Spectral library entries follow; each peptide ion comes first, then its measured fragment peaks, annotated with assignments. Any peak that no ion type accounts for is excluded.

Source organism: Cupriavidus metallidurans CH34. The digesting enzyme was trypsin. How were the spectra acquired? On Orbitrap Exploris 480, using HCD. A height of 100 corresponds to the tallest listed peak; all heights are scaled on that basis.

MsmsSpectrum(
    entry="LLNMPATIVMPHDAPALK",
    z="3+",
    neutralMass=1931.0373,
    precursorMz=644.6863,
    Mz=[199.180,227.176,252.134,260.197,270.145,341.219,383.231,424.735,428.288,482.297,499.322,589.272,613.336,848.462,961.476,979.499,1078.569,1191.638,1292.690],
    i=[95,58,26,18,50,59,30,15,22,21,20,13,16,100,13,36,40,12,13],
    annotation=["a2","b2","internal PAT-H2O","y2","internal PAT","b3","internal PATI","y8++","y4","y5-NH3","y5","internal PHDAPA","internal PATIVM","y8","y9-H2O","y9","y10","y11","y12"]
)
Probability: 0.99

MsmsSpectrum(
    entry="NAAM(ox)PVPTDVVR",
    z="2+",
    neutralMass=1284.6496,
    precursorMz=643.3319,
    Mz=[158.092,169.134,175.119,186.087,197.129,219.079,229.130,240.099,257.124,257.158,373.256,404.160,413.202,611.335,669.355,686.384,785.447,882.503,965.537,1036.573,1100.571],
    i=[16,9,25,26,4,7,10,6,34,4,11,10,3,8,3,38,6,100,11,4,5],
    annotation=["a2","internal PV-CO","y1","b2","internal PV","internal AM(ox)","a3","b3-NH3","b3","y2-NH3","y3","b4","internal VPTD","prec-CH4SO++","y6-NH3","y6","y7","y8","y9-CH4SO","y10-CH4SO","y10"]
)
Probability: 0.99

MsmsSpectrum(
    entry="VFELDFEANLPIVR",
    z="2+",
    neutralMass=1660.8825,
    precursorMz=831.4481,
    Mz=[175.119,219.149,247.144,325.185,370.245,376.186,484.326,711.457,782.487,911.525,1058.590,1173.635,1286.708],
    i=[99,100,96,26,27,42,54,35,75,48,84,85,37],
    annotation=["y1","a2","b2","internal NLP","y3-NH3","b3","y4","y6","y7","y8","y9","y10","y11"]
)
Probability: 0.99